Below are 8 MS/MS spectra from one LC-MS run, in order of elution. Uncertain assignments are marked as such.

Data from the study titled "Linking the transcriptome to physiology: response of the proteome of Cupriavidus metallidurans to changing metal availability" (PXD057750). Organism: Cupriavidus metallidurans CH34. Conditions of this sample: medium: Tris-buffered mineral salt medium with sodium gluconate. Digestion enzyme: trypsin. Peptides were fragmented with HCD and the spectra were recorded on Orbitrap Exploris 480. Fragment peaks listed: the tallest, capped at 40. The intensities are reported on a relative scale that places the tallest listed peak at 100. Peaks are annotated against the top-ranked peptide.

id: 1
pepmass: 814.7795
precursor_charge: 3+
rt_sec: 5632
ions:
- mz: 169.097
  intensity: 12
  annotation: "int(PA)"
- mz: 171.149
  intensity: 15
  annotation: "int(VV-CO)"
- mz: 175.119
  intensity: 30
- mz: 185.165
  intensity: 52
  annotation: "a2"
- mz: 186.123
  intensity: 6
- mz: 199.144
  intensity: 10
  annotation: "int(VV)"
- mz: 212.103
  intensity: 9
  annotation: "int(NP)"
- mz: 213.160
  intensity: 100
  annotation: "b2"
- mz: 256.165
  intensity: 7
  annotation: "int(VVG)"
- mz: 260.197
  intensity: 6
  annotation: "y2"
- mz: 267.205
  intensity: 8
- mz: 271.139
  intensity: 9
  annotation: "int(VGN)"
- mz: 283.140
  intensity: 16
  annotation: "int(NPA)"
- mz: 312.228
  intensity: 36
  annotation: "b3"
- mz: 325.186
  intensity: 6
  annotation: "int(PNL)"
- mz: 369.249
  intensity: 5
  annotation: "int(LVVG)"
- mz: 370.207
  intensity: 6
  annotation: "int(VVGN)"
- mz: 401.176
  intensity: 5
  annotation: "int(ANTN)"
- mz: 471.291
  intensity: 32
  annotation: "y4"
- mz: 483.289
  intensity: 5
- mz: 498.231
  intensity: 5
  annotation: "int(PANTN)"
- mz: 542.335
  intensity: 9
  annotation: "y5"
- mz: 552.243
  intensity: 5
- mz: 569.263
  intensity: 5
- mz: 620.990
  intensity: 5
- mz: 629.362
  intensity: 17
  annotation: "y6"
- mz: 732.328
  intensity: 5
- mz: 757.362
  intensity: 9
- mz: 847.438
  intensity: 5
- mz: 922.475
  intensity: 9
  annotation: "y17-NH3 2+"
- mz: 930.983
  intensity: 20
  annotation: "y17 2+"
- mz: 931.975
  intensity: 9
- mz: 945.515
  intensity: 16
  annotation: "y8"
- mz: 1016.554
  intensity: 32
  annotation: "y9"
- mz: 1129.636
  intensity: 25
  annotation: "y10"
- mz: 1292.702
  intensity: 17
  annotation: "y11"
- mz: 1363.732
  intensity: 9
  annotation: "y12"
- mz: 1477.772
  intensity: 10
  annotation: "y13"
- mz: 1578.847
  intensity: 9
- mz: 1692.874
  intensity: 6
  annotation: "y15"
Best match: VLVVGNPANTNAYIAMK(+57.02)SAPNLK (confidence 0.70); else none of these (confidence 0.30)
Neutral mass: 2441.317 Da

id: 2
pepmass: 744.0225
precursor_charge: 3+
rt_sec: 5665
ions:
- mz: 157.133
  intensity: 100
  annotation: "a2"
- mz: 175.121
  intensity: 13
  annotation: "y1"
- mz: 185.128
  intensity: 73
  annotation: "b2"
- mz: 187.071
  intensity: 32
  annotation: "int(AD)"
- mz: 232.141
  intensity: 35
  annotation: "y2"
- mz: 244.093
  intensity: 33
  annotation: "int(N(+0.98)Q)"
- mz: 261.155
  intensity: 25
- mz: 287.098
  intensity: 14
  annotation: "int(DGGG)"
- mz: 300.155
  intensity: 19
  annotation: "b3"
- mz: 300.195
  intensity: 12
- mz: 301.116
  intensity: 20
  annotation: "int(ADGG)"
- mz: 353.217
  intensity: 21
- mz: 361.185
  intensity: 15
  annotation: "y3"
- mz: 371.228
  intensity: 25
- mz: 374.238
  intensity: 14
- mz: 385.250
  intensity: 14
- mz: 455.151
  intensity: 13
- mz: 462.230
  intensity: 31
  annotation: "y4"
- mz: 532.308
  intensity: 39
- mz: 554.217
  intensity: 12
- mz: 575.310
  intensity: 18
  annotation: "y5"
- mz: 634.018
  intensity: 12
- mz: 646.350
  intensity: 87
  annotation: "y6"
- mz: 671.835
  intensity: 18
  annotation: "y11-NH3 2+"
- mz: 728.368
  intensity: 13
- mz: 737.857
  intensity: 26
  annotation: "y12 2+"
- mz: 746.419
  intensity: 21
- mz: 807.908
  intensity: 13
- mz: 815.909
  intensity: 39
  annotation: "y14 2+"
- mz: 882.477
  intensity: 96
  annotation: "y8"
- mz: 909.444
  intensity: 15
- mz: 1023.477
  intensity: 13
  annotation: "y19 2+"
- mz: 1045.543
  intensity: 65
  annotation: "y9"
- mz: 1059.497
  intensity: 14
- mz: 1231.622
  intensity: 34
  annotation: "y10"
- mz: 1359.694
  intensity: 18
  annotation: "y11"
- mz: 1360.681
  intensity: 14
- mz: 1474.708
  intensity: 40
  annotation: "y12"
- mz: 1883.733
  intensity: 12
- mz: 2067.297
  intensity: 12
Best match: IADGGGEGVN(+0.98)QWYHVALTEGR (confidence 0.80); else IADGGGEGVNQ(+0.98)WYHVALTEGR (confidence 0.20)
Localization is not certain.
Neutral mass: 2229.046 Da

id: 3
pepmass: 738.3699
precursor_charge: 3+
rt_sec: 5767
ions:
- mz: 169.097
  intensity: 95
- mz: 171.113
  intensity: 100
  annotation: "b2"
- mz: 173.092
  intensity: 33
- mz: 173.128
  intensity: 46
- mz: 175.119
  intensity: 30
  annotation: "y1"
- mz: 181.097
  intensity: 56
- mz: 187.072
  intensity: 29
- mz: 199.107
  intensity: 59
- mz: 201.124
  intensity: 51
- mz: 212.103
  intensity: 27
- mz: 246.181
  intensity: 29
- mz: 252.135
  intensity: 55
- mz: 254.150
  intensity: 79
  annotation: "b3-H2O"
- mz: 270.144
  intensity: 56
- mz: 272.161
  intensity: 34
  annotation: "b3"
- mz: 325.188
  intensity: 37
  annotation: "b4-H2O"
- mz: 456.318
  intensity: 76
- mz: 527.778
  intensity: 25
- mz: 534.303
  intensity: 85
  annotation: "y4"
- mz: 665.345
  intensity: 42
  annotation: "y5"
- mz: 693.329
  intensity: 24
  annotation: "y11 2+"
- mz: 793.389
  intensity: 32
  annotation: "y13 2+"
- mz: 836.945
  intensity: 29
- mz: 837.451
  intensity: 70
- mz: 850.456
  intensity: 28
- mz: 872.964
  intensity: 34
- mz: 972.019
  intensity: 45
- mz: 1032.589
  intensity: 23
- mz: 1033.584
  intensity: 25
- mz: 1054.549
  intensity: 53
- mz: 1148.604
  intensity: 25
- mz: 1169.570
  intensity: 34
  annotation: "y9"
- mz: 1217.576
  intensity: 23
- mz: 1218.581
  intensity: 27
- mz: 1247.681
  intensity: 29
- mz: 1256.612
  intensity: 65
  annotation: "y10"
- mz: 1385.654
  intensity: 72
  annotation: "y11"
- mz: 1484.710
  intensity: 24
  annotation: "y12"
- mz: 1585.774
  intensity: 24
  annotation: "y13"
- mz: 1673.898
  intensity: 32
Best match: GLTAGEVTVESNGFK(+58.01)MPVYR (confidence 0.70); else none of these (confidence 0.30)
Neutral mass: 2212.088 Da

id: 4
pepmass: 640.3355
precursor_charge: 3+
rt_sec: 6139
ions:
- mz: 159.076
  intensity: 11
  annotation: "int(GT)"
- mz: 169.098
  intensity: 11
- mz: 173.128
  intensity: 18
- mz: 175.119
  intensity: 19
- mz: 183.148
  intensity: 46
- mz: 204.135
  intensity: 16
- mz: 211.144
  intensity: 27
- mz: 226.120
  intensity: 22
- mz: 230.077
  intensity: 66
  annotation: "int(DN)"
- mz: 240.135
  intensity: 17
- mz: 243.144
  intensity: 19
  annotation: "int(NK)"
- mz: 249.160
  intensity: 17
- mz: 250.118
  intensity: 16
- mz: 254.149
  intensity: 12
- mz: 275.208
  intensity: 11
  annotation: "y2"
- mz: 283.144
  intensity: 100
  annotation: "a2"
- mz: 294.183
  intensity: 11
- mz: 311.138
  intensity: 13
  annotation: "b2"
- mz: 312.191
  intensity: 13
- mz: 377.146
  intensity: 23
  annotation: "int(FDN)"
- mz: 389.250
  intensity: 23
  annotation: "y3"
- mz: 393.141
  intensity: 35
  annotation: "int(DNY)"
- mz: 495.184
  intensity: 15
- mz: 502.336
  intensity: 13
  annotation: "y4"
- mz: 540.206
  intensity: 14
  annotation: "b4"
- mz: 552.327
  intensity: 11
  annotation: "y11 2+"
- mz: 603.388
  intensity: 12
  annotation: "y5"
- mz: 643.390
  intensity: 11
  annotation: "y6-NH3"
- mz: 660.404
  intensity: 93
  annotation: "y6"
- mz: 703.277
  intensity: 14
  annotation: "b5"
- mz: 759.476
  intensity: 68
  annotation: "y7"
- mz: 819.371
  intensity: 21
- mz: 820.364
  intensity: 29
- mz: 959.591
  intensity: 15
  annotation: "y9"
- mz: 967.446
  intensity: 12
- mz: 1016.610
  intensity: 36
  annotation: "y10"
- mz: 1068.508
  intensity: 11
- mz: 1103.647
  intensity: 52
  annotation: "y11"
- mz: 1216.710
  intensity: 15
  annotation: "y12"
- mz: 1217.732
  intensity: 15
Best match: YFDNYLSGSIVGTLNKK (confidence 0.99)
Neutral mass: 1917.985 Da

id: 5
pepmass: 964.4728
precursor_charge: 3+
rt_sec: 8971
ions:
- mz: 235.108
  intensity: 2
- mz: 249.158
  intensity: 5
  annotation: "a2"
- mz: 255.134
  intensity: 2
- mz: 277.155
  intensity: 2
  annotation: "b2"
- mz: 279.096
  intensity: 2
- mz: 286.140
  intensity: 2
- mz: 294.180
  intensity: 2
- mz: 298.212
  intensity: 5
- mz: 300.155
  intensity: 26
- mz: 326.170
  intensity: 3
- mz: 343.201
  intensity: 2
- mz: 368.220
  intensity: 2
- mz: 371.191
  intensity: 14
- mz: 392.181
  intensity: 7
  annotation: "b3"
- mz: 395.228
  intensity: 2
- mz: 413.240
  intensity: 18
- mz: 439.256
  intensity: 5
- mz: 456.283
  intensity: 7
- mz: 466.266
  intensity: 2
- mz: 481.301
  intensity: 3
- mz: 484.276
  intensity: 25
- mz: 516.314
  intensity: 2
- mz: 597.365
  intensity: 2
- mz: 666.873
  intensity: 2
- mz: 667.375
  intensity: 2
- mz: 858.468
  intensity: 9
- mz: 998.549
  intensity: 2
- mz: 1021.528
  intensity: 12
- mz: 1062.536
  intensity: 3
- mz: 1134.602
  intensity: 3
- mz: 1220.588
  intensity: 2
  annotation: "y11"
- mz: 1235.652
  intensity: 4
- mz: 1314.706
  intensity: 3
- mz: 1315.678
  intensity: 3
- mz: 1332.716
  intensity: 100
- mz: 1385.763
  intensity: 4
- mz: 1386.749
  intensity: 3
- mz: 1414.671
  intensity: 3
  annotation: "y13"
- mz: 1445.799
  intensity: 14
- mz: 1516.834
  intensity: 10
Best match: YLDFVQGWAVNALGHSN(+0.98)EGMIQALEK (confidence 0.25); else YLDFVQGWAVNALGHSNEGMIQ(+0.98)ALEK (confidence 0.05); else none of these (confidence 0.70)
Localization is not certain.
Neutral mass: 2890.397 Da

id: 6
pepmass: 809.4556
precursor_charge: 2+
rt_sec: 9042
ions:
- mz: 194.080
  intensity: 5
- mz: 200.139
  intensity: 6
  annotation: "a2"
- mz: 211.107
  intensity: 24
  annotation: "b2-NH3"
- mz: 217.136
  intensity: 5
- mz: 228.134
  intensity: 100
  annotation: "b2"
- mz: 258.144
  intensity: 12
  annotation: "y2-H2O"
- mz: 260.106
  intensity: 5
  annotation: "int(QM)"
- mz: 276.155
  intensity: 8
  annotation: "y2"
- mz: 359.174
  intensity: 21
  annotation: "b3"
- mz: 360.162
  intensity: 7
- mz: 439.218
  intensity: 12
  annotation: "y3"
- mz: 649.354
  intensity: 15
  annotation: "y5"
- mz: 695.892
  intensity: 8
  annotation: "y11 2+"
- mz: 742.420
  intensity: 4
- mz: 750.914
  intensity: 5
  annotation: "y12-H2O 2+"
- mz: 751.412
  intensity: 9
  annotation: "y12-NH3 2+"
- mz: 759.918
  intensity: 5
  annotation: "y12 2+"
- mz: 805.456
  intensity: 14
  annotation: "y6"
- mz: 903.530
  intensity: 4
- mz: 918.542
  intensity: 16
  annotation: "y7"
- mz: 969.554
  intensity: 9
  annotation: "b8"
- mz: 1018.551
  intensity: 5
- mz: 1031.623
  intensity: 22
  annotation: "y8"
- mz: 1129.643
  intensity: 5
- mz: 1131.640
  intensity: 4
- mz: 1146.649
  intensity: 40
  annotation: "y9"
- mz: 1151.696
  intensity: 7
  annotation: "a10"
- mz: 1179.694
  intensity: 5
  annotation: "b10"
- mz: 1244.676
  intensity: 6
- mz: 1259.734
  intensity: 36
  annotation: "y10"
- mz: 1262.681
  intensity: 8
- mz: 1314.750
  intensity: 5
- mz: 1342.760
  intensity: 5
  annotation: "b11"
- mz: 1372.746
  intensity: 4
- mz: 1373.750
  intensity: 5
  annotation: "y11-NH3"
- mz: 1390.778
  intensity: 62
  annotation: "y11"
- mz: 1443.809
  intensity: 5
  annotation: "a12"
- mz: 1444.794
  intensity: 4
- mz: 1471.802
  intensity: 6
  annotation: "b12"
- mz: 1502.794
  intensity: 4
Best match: VQMLDLLRPIYEK (confidence 0.99)
Neutral mass: 1616.897 Da

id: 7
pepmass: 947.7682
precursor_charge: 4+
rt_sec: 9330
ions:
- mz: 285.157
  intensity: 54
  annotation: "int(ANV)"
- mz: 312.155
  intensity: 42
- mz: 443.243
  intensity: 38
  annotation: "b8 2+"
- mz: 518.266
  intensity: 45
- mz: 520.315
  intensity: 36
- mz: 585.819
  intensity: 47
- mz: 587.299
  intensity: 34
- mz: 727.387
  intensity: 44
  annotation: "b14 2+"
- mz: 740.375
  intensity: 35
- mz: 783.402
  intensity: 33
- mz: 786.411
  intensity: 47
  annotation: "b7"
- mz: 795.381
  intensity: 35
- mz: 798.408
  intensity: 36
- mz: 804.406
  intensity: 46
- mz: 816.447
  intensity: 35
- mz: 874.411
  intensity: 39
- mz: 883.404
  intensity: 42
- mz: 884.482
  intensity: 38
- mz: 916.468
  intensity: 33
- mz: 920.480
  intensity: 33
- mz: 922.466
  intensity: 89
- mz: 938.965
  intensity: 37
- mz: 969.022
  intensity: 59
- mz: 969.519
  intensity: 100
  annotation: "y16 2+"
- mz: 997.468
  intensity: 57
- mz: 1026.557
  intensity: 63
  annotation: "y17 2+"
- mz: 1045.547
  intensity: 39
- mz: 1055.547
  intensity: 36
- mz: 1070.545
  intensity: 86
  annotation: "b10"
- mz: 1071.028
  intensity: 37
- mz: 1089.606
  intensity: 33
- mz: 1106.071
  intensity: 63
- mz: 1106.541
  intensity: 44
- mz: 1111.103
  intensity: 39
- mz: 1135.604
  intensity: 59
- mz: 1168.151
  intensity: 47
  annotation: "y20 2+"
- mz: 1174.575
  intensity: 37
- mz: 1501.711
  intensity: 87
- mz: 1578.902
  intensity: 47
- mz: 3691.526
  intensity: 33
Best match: DFKPIANVANVANVIAVNPNFPAK(+58.01)DYKEFLAVLK (confidence 0.15); else DFKPIANVANVANVIAVNPNFPAKDYK(+58.01)EFLAVLK (confidence 0.15); else none of these (confidence 0.70)
Localization is not certain.
Neutral mass: 3787.044 Da

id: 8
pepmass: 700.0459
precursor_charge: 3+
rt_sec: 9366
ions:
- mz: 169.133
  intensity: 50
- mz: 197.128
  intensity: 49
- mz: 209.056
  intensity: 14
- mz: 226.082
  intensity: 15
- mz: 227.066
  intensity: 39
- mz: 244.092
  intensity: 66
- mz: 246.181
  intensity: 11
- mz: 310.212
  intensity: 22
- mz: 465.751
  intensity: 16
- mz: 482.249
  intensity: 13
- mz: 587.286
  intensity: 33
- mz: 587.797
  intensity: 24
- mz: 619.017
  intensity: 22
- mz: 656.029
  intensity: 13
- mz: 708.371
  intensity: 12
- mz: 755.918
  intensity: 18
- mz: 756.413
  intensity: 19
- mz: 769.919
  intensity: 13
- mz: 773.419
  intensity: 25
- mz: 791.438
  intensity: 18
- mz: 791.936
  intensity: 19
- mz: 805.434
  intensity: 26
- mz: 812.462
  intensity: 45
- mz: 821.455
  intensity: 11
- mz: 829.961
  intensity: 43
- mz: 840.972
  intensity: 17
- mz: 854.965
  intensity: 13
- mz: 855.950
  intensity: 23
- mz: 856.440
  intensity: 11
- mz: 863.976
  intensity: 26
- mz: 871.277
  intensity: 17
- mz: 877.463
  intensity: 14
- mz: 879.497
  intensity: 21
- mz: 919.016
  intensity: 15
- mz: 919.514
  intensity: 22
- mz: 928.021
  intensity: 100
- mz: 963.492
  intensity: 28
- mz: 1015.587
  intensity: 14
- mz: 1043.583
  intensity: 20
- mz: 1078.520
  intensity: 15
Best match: no reliable match
Neutral mass: 2097.116 Da